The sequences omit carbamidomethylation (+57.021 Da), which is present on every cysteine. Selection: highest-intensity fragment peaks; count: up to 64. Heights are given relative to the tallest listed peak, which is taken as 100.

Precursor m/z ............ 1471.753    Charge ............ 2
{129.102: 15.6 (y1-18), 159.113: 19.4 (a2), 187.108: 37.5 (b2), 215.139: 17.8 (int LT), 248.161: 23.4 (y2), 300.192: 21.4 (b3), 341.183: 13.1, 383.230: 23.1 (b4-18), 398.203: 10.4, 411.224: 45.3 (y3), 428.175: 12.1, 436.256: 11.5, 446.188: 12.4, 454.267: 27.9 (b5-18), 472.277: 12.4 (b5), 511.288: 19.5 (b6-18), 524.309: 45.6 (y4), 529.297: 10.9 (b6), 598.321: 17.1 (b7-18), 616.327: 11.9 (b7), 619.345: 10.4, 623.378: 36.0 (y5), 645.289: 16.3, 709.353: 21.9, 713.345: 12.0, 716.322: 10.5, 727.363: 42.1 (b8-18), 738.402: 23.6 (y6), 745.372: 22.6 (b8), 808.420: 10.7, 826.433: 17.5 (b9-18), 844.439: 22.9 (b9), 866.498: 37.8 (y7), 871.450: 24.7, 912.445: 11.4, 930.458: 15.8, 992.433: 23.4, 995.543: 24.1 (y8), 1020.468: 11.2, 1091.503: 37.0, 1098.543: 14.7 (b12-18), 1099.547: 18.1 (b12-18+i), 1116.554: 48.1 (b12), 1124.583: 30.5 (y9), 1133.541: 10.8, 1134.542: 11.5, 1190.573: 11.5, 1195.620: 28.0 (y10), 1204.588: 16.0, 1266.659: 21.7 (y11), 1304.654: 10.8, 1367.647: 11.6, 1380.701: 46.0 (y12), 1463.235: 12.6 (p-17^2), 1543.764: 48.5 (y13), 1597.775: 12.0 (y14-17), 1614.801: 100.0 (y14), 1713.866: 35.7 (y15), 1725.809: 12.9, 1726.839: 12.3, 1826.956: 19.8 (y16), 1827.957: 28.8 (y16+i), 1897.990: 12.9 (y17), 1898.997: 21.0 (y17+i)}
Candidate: SVLTAGSEVSNALVAYNAAEEKDVLYTK
Probability: 99%
Modified residues: none | Chemical formula: C129H208N32O46 | Monoisotopic mass: 2941.4920 Da | Share of listed intensity explained: 75% | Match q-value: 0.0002 | Peptide ends: one end was not made by the enzyme

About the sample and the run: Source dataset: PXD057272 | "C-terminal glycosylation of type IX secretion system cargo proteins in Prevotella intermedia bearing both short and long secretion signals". The sample was prepared from Prevotella intermedia ATCC 25611 = DSM 20706. Sample details: strain: ATCC 25611; medium: brain-heart infusion and tryptic soy broth with hemin, vitamin K and cysteine; time: 24 h growth. The protease used was trypsin. Spectra were acquired on Orbitrap Fusion Lumos.